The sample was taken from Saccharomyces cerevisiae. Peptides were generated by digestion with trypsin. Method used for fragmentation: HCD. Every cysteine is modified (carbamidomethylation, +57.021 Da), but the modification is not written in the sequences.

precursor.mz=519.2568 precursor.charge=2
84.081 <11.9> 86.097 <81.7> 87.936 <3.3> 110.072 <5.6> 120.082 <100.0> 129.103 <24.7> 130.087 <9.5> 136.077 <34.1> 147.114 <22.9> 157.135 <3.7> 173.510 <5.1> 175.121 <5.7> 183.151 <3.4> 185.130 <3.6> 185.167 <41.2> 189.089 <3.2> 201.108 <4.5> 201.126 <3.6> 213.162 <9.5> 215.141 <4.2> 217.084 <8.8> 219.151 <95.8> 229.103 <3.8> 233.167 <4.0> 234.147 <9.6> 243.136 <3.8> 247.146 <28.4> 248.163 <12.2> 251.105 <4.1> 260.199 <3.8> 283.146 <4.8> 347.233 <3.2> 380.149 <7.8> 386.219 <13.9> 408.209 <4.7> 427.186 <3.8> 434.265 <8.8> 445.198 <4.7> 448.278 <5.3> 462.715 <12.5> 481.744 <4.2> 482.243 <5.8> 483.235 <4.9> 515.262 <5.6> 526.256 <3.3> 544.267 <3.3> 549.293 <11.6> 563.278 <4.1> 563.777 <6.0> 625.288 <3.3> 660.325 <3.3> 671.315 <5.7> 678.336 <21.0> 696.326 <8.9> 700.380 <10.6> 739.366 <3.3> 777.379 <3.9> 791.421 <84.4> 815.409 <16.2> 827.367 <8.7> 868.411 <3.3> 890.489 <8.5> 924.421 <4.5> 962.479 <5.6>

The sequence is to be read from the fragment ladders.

Precursor m/z 519.2568, charge 2+, neutral mass 1036.499 Da.

With water plus a proton (19.018) as the starting point, the y ladder from the C-terminus reads:
y1 147.114: +128.096 = K
y2 234.147: +87.033 = S
y? 625.288: +391.141 = a gap that this step does not resolve
y? 696.326: +71.038 = A
y? 827.367: +131.041 = M
y? 924.421: +97.054 = P
Last y ion to MH+: 113.09 = L/I

Partial sequence: LPMA[391.141 Da]SK. Mass does not tell L from I, so L stands for either.

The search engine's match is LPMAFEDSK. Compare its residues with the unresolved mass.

391.141: FED, 391.138 by calculation
Whole peptide: calculated 1036.490 Da, measured 1036.499.

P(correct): 99%
Peak assignments:
  147.114 y1
  234.147 y2
  625.288 y5
  696.326 y6
  827.367 y7
  924.421 y8
  462.715 y8++
  129.103 y1-H2O
  130.087 y1-NH3
  183.151 a2
  84.081 imm K-NH3
  86.097 imm L/I
  120.082 imm F
Looks chimeric with: FVLEDSVTK [z=2] - b2 247.146, y2 248.163, y3 347.233, y4 434.265, y5 549.293, y6 678.336, y7 791.421, y8 890.489